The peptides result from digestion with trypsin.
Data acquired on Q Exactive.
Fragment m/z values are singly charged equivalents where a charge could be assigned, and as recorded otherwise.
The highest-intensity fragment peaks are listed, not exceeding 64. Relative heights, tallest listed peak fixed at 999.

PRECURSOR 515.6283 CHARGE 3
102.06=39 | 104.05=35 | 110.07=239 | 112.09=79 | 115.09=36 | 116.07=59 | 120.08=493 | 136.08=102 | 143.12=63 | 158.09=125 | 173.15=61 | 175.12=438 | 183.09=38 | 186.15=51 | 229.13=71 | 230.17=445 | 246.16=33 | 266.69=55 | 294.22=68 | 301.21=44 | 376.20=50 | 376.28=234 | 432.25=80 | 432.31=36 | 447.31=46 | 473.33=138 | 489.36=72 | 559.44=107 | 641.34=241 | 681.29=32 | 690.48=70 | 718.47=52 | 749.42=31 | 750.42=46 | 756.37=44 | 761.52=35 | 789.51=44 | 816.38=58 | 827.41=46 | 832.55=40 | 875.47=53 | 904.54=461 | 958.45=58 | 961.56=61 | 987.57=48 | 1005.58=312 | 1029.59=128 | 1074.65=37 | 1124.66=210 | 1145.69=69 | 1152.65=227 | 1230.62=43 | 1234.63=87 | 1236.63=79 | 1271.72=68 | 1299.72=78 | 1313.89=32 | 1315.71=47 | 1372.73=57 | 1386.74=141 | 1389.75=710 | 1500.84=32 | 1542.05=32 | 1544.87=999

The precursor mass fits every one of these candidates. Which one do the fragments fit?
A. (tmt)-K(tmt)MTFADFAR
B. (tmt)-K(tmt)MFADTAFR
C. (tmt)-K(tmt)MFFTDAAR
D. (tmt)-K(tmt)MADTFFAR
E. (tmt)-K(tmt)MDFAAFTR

D, peptide (tmt)-K(tmt)MADTFFAR.

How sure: high, 99%
Ions assigned: 175.12 -> y1 +R, 246.16 -> y2 +A, 641.34 -> y5 +TFF, 756.37 -> y6 +D, 827.41 -> y7 +A, 958.45 -> y8 +M, 294.22 -> b1^2 +(tmt)-K(tmt), 718.47 -> b2 +M, 789.51 -> b3 +A, 904.54 -> b4 +D, 1005.58 -> b5 +T, 1152.65 -> b6 +F, 1299.72 -> b7 +F, 158.09 -> y1-NH3, 229.13 -> y2-NH3, 376.20 -> y3-NH3, 987.57 -> b5-H2O, 559.44 -> a1, 690.48 -> a2, 761.52 -> a3, 1124.66 -> a6, 1271.72 -> a7, 1544.87 -> prec, 104.05 -> M immonium, 112.09 -> R-NH3 immonium, 120.08 -> F immonium, 230.17 -> intact tag